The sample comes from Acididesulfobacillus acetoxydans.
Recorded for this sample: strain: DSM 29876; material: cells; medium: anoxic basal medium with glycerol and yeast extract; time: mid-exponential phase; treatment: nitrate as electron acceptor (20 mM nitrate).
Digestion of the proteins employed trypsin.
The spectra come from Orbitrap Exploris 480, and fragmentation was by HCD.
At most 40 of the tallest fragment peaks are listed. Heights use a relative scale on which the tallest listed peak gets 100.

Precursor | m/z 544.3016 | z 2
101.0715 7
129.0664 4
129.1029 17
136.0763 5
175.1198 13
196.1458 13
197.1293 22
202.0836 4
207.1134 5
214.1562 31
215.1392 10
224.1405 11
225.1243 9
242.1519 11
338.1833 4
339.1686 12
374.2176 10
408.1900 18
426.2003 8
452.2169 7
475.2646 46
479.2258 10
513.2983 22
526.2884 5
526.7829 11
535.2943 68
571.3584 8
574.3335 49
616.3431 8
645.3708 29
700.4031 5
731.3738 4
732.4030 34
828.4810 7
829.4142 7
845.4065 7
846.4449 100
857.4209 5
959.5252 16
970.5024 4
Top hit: QLNSAVTAQR
Confidence: 0.99
PTMs: none | Calculated monoisotopic mass: 1086.5782 Da | Error: +9.6 ppm | Share of listed intensity explained: 71% | Bonds covered: 8 of 9 | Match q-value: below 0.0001 | Protein's organism: Acididesulfobacillus acetoxydans
Annotation: a1 101.0715; y1 175.1198; NS internal 202.0836; a2 214.1562; b2-H2O 224.1405; b2-NH3 225.1243; b2 242.1519; b3-H2O 338.1833; b3-NH3 339.1686; y3 374.2176; b4-NH3 426.2003; y4 475.2646; precursor-H2O++ 535.2943; y5 574.3335; y6 645.3708; y7 732.4030; y8-NH3 829.4142; y8 846.4449; y9 959.5252